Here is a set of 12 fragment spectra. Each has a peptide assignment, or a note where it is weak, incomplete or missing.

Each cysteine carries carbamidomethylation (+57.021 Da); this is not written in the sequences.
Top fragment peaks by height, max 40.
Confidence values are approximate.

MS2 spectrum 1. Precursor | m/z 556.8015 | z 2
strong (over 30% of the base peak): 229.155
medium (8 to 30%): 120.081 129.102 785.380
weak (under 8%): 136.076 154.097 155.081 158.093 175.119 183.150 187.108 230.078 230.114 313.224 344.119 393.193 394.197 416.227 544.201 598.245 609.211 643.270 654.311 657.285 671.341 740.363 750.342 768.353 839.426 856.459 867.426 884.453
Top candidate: KLAEDNNVPL
Probability: 70%
Matched peaks:
y_2: 229.155
b_3: 313.224
b_6: 671.341
b_7: 785.380
b_7++: 393.193
b_8: 884.453
b_6-NH3: 654.311
b_7-NH3: 768.353
b_8-NH3: 867.426
a_8: 856.459
int DN: 230.078
int DNN: 344.119

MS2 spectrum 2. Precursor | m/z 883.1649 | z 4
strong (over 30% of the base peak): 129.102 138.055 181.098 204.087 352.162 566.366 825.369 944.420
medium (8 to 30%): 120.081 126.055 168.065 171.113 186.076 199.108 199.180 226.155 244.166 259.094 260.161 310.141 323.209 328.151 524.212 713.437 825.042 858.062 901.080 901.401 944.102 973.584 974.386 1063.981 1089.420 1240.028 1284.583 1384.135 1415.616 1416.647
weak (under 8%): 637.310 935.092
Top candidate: DVHGDYSAEDVGVKVDRPADEM(ox)AVEEPTEIIGA
Probability: 90%
Share of listed intensity explained: 27%
Bonds covered: 9 of 32
Matched peaks:
y_3: 260.161
b_3: 352.162
b_5: 524.212
b_9: 974.386
b_10: 1089.420
b_23+++: 825.042
b_24+++: 858.062
b_25+++: 901.080
b_26++: 1415.616
b_26+++: 944.102
int EPT-H2O: 310.141
int EPT: 328.151

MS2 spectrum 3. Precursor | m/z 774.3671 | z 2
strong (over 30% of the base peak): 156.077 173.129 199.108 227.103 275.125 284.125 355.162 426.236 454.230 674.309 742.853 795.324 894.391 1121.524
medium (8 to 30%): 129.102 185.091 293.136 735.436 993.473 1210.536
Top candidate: SIPEGAVVCNVEHH
Probability: 99%
Share of listed intensity explained: 83%
Bonds covered: 7 of 13
Matched peaks:
y_1: 156.077
y_2: 293.136
y_6: 795.324
y_7: 894.391
y_8: 993.473
y_10: 1121.524
y_12++: 674.309
y_2-H2O: 275.125
a_2: 173.129
int PE-CO: 199.108
int PE: 227.103
int PEG: 284.125
int PEGA: 355.162
int PEGAV: 454.230

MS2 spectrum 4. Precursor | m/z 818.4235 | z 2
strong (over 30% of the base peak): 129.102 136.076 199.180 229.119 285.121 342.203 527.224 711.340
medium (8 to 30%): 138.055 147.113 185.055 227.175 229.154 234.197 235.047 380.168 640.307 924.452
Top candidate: IDLIQENVAINQHE
Probability: 99%
Share of listed intensity explained: 69%
Bonds covered: 7 of 13
Matched peaks:
y_2: 285.121
y_4: 527.224
y_5: 640.307
y_6: 711.340
y_8: 924.452
b_2: 229.119
b_3: 342.203
int LI-CO: 199.180
int LI: 227.175
int NQH: 380.168

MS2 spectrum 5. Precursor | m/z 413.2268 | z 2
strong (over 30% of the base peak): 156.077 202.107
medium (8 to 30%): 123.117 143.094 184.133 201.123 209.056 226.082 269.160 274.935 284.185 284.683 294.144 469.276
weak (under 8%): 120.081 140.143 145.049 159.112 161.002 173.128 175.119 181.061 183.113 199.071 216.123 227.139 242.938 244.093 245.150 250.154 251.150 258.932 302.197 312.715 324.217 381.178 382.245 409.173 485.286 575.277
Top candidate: ENISLLH
Probability: 50%
Close rivals: ENLSIIH (prob. 50%)
I/L variants: identical fragment masses.
Matched peaks, assuming the first:
y_1: 156.077
y_2: 269.160
y_3: 382.245
y_4: 469.276
b_2: 244.093
y_2-H2O: 251.150
b_2-H2O: 226.082

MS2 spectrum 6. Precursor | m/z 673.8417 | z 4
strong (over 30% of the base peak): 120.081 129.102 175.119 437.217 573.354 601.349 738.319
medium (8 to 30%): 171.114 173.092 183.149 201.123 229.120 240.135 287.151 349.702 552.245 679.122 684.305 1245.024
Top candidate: FRPSIPLSQEELEKEGIWDFDR via the M+1 peak
Probability: 90%
Share of listed intensity explained: 70%
Bonds covered: 6 of 21
Matched peaks:
y_1: 175.119
y_3: 437.217
y_4: 552.245
y_5: 738.319
b_5: 601.349
b_6++: 349.702
b_2-NH3: 287.151
a_5: 573.354
int GI: 171.114
int SI: 201.123
Imm-F: 120.081

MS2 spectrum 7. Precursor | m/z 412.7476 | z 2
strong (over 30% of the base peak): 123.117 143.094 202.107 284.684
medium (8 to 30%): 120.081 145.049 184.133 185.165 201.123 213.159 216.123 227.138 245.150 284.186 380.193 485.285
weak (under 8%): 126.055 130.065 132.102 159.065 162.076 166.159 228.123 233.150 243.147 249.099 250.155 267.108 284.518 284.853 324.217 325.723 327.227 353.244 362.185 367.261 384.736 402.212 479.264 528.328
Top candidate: EHLVLTL
Probability: 65%
Matched peaks:
y_1: 132.102
y_2: 233.150
b_2: 267.108
b_3: 380.193
b_4: 479.264
b_2-H2O: 249.099
b_3-H2O: 362.185

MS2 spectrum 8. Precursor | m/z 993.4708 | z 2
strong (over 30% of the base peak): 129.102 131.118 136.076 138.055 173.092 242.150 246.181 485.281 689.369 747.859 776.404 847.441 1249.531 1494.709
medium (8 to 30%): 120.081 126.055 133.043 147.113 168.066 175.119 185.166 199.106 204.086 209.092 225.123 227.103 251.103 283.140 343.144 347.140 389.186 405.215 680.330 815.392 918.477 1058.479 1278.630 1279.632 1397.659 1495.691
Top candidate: LQYSPPELNESYGFDVK
Probability: 90%
Share of listed intensity explained: 36%
Bonds covered: 8 of 16
Matched peaks:
y_1: 147.113
y_2: 246.181
y_9: 1058.479
y_12: 1397.659
y_13: 1494.709
y_13++: 747.859
b_2: 242.150
b_3: 405.215
b_7: 815.392
y_1-H2O: 129.102
b_2-NH3: 225.123
Imm-F: 120.081
Imm-Y: 136.076

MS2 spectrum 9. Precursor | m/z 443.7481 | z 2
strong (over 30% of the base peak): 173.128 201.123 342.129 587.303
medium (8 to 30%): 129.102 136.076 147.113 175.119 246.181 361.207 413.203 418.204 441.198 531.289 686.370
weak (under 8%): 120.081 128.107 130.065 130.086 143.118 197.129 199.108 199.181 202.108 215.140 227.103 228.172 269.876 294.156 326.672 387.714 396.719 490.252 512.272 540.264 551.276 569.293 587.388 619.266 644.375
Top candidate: SLVPEDVK
Probability: 99%
Share of listed intensity explained: 75%
Bonds covered: 6 of 7
Matched peaks:
y_1: 147.113
y_2: 246.181
y_3: 361.207
y_4: 490.252
y_5: 587.303
y_5++: 294.156
y_6: 686.370
b_2: 201.123
y_1-H2O: 129.102
y_1-NH3: 130.086
y_2-H2O: 228.172
y_5-H2O: 569.293
a_2: 173.128
int VP: 197.129
int PE-CO: 199.108
int PE: 227.103
int PED: 342.129
int VPED: 441.198

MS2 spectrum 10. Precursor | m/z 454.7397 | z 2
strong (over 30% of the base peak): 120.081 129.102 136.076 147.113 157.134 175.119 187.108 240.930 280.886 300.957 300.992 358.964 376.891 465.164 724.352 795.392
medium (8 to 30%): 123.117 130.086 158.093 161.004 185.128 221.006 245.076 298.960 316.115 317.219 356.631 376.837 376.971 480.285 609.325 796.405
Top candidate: LADEYGIK
Probability: 99%
Share of listed intensity explained: 46%
Bonds covered: 6 of 7
Matched peaks:
y_1: 147.113
y_3: 317.219
y_4: 480.285
y_5: 609.325
y_6: 724.352
y_7: 795.392
b_2: 185.128
y_1-H2O: 129.102
y_1-NH3: 130.086
a_2: 157.134
int ADE: 316.115
int DEYG: 465.164
Imm-Y: 136.076

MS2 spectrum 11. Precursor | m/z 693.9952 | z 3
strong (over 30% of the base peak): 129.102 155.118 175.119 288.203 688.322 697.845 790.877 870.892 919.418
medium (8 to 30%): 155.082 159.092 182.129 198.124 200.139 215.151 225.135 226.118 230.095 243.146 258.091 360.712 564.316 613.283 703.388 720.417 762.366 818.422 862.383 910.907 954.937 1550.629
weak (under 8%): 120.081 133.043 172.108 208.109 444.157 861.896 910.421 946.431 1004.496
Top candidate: (carb)-KAPCGEGTNTWDRFELR
Probability: 90%
Share of listed intensity explained: 78%
Bonds covered: 10 of 16
Matched peaks:
y_1: 175.119
y_2: 288.203
y_4: 564.316
y_5: 720.417
y_5++: 360.712
y_11++: 697.845
y_12++: 762.366
y_13++: 790.877
y_14++: 870.892
y_15++: 919.418
y_15+++: 613.283
y_16++: 954.937
b_1: 172.108
b_2: 243.146
y_5-NH3: 703.388
y_6-NH3: 818.422
y_7-NH3: 1004.496
y_14-NH3++: 862.383
y_15-H2O++: 910.421
y_15-NH3++: 910.907
y_16-NH3++: 946.431
b_2-H2O: 225.135
b_2-NH3: 226.118
a_2: 215.151
precursor-NH3+++: 688.322
int PC-CO: 230.095
int PC: 258.091
int PCGE: 444.157
Imm-F: 120.081
Imm-C(cam): 133.043
Imm-W: 159.092

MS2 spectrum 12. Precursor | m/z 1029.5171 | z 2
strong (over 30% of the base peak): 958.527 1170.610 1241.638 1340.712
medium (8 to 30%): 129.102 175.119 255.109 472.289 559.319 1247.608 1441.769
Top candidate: NGTQNTTVAPDGLTQSPSLR via the M+1 peak
Probability: 90%
Share of listed intensity explained: 94%
Bonds covered: 8 of 19
Matched peaks:
y_1: 175.119
y_4: 472.289
y_5: 559.319
y_9: 958.527
y_11: 1170.610
y_12: 1241.638
y_13: 1340.712
y_14: 1441.769
b_3-H2O: 255.109

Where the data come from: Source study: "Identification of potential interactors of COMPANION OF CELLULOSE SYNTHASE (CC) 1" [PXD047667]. The sample comes from Arabidopsis thaliana. Immunoprecipitation-mass spectrometry to identify proteins interacting with COMPANION OF CELLULOSE SYNTHASE 1 (CC1), a cellulose synthase complex component that maintains cellulose synthesis under salt stress. GFP-CC1 expressed in the cc1cc2 double mutant was pulled down with anti-GFP beads, with the plasma membrane marker GFP-Lti6b as negative control. The sample: material: seedlings; time: 10 days growth; medium: liquid half-strength Murashige and Skoog with 1% sucrose; extract: microsomal fraction, anti-GFP immunoprecipitation. Digestion: trypsin. The fragmentation method was HCD, and the measurements were made on Q Exactive HF.